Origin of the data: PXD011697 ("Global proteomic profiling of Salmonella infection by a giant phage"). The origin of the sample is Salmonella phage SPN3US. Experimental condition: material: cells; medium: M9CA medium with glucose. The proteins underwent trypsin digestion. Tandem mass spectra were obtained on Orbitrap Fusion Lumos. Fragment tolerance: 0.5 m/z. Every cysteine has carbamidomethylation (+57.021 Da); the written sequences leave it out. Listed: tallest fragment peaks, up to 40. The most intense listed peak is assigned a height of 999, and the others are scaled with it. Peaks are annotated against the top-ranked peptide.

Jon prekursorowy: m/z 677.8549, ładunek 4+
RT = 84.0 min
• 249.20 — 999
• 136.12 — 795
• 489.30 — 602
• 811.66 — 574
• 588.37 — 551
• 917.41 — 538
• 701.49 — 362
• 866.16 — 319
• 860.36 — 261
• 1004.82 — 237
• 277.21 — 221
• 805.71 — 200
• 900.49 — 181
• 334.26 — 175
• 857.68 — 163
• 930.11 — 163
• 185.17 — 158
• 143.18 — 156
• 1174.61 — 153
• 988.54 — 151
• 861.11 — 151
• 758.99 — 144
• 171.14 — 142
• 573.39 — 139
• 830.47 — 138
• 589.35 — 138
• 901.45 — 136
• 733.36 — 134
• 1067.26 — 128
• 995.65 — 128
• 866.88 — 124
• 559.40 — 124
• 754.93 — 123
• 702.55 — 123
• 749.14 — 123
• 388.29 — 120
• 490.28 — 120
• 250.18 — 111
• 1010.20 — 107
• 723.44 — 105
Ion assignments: imm(Y) (136.12), a2 (249.20), b2 (277.21), b3 (334.26), y3 (388.29), y4 (489.30), y4 13C (490.28), y10^2 (559.40), y5 (588.37), y5 13C (589.35), y6 (701.49), y6 13C (702.55), y21^3 (754.93), b14-H2O^2 (758.99), y23^3 (811.66), y7 (830.47), y16^2 (860.36), b16^2 (861.11), y24^3 (866.16), y8-NH3 (900.49), y8 or y17^2 (917.41), y9 (988.54), b19-H2O^2 (995.65), b19^2 (1004.82), y19^2 (1010.20), y20^2 (1067.26), y11 (1174.61)
ID: LYGLENSVLHASHLGEASELVTNVR
Est. probability: 0.99
Next best: none in contention
Modified residues: none
Elemental formula: C118H190N34O39
Precursor error: -0.9 ppm
Share of listed intensity explained: 81%
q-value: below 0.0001
Measured neutral mass: 2707.390 Da
Order taken from the database: S7-L9, H10-L14, A17-S18, N23-R25